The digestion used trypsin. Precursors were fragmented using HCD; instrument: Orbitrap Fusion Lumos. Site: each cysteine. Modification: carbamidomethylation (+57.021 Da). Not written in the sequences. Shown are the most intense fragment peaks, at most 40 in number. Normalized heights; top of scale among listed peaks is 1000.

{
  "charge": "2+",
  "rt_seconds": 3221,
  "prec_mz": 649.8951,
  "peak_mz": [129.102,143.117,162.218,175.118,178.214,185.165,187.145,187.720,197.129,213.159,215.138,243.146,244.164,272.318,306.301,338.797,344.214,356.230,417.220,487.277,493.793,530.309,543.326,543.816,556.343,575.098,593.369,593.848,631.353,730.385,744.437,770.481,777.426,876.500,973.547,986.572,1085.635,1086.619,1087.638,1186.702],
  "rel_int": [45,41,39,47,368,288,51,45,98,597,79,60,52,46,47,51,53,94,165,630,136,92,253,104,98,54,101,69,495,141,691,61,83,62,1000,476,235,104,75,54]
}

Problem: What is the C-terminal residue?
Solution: Lysine, K.

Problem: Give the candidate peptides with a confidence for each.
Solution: VLIPVK[GG]QYPK
Confidence in the match: secure, 98%

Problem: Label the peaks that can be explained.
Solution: y1-H2O (129.102), a2 (185.165), internal PV (197.129), b2 (213.159), y2 (244.164), y7^2 (487.277), y8^2 (543.816), internal PVK[GG]QY (730.385), y5 (777.426), y6 (876.500), y7 (973.547), y8 (1086.619)

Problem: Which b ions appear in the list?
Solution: b2.